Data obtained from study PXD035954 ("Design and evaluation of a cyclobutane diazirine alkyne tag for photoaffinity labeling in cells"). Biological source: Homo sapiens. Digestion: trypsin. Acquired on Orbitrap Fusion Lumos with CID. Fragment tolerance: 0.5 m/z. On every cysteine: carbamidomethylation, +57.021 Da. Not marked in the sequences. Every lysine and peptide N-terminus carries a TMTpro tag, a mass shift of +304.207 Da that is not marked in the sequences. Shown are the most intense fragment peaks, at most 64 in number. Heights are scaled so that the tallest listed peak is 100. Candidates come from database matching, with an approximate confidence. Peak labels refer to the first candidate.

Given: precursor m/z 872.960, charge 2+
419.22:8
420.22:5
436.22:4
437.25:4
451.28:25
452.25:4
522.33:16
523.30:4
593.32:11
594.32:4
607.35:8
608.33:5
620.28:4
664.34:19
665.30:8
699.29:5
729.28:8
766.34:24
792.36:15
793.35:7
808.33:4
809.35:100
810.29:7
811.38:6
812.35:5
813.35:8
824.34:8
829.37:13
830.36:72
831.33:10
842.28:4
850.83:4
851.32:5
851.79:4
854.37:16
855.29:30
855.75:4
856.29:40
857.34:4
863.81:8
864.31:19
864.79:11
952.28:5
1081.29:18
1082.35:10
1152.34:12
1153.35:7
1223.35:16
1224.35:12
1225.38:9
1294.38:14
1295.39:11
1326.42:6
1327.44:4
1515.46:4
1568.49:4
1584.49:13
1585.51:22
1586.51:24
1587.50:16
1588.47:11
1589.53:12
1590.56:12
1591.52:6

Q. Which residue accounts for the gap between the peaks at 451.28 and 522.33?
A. gap=71.05; residue=alanine (A); residue mass=71.04

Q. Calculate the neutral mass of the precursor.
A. In daltons, 1743.905, from (m/z − 1.00728) × 2.

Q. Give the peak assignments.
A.
ion	m/z
y1	451.28
y2	522.33
y3	593.32
y10	1326.42
b1	419.22
b5	824.34
b6	952.28
b8	1152.34
b9	1223.35
b10	1294.38
y4 or b4	664.34
b7 or y7	1081.29
precursor-H2O^2	863.81
y1+i	452.25
y2+i	523.30
y3+i	594.32
b8+i	1153.35
b9+i	1224.35
b10+i	1295.39
y10+i	1327.44

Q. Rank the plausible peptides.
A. {"NTGSCQEAAAK": "99%"}

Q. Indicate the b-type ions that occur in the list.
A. b1, b5, b6, b8, b9 and b10.

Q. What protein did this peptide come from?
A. Serine palmitoyltransferase 2 (SPTLC2, O15270), residues 184 to 194.

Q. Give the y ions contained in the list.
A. y1, y2, y3 and y10.